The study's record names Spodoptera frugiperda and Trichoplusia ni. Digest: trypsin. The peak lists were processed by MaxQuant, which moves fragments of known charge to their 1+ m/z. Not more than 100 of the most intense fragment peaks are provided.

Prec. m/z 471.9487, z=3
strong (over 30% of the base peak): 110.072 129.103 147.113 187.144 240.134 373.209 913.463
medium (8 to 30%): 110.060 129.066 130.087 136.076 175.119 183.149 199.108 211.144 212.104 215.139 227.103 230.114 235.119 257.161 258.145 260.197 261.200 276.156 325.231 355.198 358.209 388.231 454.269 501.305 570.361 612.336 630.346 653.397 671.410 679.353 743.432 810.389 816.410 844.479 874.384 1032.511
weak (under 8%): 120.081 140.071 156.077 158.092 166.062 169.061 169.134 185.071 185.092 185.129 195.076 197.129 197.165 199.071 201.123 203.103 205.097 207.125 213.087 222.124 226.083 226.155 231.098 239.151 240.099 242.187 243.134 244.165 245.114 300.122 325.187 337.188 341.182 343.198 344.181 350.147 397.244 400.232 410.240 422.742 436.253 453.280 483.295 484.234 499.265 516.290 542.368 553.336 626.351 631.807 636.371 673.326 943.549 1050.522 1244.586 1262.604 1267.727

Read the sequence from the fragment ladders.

The neutral mass is 1412.824 Da for the 3+ precursor at m/z 471.9487.

Stepping through the y ions from the C-terminus, beginning from water plus a proton (19.018):
y1 147.113: +128.095 = K
y2 276.156: +129.043 = E
y3 373.209: +97.053 = P
y4 501.305: +128.096 = K
y5 630.346: +129.041 = E
y6 743.432: +113.086 = L/I
y7 844.479: +101.047 = T
y8 943.549: +99.070 = V
What is left from the last y ion to MH+: 470.28 = a gap, not read here

b ladder as read from the N-terminus, with a proton (1.007) as the base:
b2 257.161: +256.154 = a gap that may be K + Q (this step gives no order)
b3 358.209: +101.048 = T
b5 570.361: +212.152 = a gap that may be L/I + V (this step gives no order)
b6 671.410: +101.049 = T
b? 1267.727: +596.317 = a gap, not read here
Gap from the last b ion to MH+ - H2O: 128.09 = K

Joining the ladders at b 358.209 and y 943.549: 113.08 = L/I

These steps get as far as <256.154>TLVTLEKPEK, leaving the gaps open. L stands for leucine or isoleucine, which have the same mass.

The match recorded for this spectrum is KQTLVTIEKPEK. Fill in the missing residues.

Gap 256.154 -> KQ (256.154)
The peptide's calculated mass is 1412.824 Da.

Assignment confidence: confident, 99%
Peak assignments:
ion	m/z
y1-H2O	129.103
y3	373.209
b2-NH3	240.134
y1	147.113
y5	630.346
y7	844.479
y4	501.305
y6	743.432
y1-NH3	130.087
y5-H2O	612.336
y2-H2O	258.145
b5	570.361
y3-H2O	355.198
b6	671.410
b3	358.209
b2	257.161
b6-H2O	653.397
b4-NH3	454.269
y2	276.156
b5-NH3	553.336
y8	943.549
b4-H2O	453.280
internal QTL-H2O	325.187
b3-NH3	341.182
b2-H2O	239.151
internal QTL	343.198
internal TIE	344.181
y4-H2O	483.295
b2-H2O(2+)	120.081
y7(2+)	422.742
a5	542.368
b11	1267.727